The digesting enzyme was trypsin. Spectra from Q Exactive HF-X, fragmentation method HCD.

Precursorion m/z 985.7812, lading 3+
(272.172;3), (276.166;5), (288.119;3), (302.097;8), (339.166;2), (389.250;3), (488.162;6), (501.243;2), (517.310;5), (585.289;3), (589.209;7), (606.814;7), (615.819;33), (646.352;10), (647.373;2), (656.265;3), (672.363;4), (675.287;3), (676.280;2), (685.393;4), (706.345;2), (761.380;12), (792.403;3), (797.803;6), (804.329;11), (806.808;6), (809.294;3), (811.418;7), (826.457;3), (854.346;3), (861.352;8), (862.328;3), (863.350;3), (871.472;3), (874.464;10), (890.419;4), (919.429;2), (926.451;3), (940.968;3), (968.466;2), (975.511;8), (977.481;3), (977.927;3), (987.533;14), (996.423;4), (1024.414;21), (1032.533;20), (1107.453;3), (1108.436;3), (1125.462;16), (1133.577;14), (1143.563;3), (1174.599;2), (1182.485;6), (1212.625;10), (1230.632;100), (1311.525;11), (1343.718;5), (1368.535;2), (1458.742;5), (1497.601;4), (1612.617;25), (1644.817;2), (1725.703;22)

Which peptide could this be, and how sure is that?
- TRENC[Propionamide]EGYTGEGEDLPTGTLDEQITR (strong, 90%)

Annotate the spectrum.
276.166 y2, 288.119 internal-TGE, 302.097 internal-GED, 389.250 y3, 501.243 b4, 517.310 y4, 585.289 internal-PTGTLD, 606.814 y11-H2O++, 615.819 y11++, 646.352 y5, 656.265 b11++, 672.363 y12++, 675.287 b5, 761.380 y6, 797.803 b14-H2O++, 804.329 b6, 806.808 b14++, 854.346 b15-H2O++, 861.352 b7, 863.350 b15++, 874.464 y7, 975.511 y8, 996.423 a8, 1024.414 b8, 1032.533 y9, 1107.453 b9-H2O, 1108.436 b9-NH3, 1125.462 b9, 1133.577 y10, 1182.485 b10, 1212.625 y11-H2O, 1230.632 y11, 1311.525 b11, 1343.718 y12, 1458.742 y13, 1497.601 b13, 1612.617 b14, 1644.817 y15, 1725.703 b15

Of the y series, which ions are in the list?
y2, y3, y4, y5, y6, y7, y8, y9, y10, y11, y12, y13 and y15.

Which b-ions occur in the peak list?
b4, b5, b6, b7, b8, b9, b10, b11, b13, b14 and b15.